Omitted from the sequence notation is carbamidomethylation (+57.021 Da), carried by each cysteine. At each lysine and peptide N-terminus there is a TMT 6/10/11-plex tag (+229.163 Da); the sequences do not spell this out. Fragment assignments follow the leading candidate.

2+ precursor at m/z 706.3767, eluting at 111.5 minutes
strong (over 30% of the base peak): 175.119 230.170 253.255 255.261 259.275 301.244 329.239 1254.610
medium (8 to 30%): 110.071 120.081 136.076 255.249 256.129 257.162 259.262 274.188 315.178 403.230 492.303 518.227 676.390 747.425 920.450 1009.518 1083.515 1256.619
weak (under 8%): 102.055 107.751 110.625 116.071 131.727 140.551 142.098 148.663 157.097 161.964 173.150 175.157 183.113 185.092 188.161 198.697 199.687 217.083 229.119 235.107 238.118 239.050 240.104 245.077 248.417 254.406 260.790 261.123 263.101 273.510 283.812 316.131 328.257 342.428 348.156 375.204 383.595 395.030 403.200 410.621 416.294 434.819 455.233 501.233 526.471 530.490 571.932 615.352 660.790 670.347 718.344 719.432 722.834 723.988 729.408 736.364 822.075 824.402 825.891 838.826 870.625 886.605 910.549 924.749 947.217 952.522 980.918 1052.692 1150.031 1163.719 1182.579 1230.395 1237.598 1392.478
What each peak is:
| m/z | ion |
|---|---|
| 102.055 | E immonium |
| 120.081 | F immonium |
| 136.076 | Y immonium |
| 175.119 | y1 |
| 230.170 | intact tag |
| 238.118 | internal-PSA-H2O |
| 256.129 | internal-PSA |
| 257.162 | y2-NH3 |
| 274.188 | y2 |
| 301.244 | a1 |
| 329.239 | b1 |
| 348.156 | internal-YPS |
| 403.200 | y7-H2O²⁺ |
| 403.230 | y3 |
| 492.303 | b2 |
| 501.233 | y4-NH3 |
| 518.227 | internal-PSAFD |
| 676.390 | b4 |
| 719.432 | a5 |
| 729.408 | b5-H2O |
| 736.364 | y6 |
| 747.425 | b5 |
| 920.450 | y8 |
| 1009.518 | b7 |
| 1083.515 | y9 |
Ranked matches:
- VYPSAFDEVR: firm, 99%
PTMs: only the fixed ones
Backbone bonds with an ion: 7 of 9
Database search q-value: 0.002
Organism: Mytilus galloprovincialis
Measured neutral mass: 1410.739 Da
Stretches of unproven order: P3-S4, F6-D7

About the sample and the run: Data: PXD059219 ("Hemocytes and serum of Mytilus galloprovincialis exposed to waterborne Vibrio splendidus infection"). Sample from Mytilus galloprovincialis. Mediterranean mussels were challenged with waterborne Vibrio splendidus for 24 hours and hemolymph proteomes were compared with unchallenged controls. Hemocytes and serum were analysed separately, each as a TMT 10-plex of 5 control and 5 infected pools, fractionated into 8 high-pH fractions. The enzyme used for digestion was trypsin. Instrument of acquisition: LTQ Orbitrap Elite.